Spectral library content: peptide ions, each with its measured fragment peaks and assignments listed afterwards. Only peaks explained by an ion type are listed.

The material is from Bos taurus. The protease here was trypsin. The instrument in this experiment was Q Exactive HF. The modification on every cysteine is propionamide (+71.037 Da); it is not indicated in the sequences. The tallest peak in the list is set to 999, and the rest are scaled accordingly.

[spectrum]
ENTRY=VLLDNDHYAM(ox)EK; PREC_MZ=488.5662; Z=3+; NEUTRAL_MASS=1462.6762
n|peak_mz|abundance|Ion
1|185.164|999|a2+
2|626.267|612|y10++
3|129.102|548|y1-H2O+
4|147.112|472|y1+
5|213.160|328|b2+
6|594.766|256|b10++
7|594.268|236|y10-CH4SO++
8|569.722|222|y9++
9|136.075|222|imm. Y
10|110.071|208|imm. H
11|683.310|206|y11++ M+1
12|130.086|198|y1-NH3+
13|682.806|188|y11++
14|512.211|164|y8++
15|617.264|144|y10-H2O++
16|657.291|141|y5+
17|794.346|122|y6+
18|397.678|110|y6++
19|537.725|108|y9-CH4SO++
20|480.217|105|y8-CH4SO++
21|258.144|102|y2-H2O+
22|359.194|99|y3-CH4SO+
23|494.228|96|y4+
24|102.055|74|imm. E
Conf.: 0.99

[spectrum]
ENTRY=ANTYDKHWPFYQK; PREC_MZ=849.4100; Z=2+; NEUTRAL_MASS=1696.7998
n|peak_mz|abundance|Ion
1|682.358|999|y5+
2|812.364|527|b7-H2O+
3|438.235|381|y3+
4|186.087|333|b2+
5|1005.495|328|y7+
6|258.145|313|y2-NH3+
7|868.423|274|y6+
8|1016.465|265|b8+
9|136.076|263|imm. Y
10|275.169|258|y2+
11|287.135|246|b3+
12|988.466|200|y7-NH3+
13|257.160|186|y2-H2O+
14|1248.607|176|y9+
Conf.: 0.99

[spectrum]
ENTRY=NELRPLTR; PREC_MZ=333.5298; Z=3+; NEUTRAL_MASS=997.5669
n|peak_mz|abundance|Ion
1|86.097|999|imm. L/I
2|321.706|528|y5++
3|378.248|462|y6++
4|175.119|403|y1+
5|70.066|379|imm. P
6|84.045|240|imm. E-H2O
7|243.655|207|y4++
8|87.056|183|a1+
9|102.055|176|imm. E
10|486.305|126|y4+
11|442.769|91|y7++
12|276.163|83|y2+
13|74.060|81|imm. T
14|389.250|76|y3+
15|371.237|74|y3-H2O+
Conf.: 0.99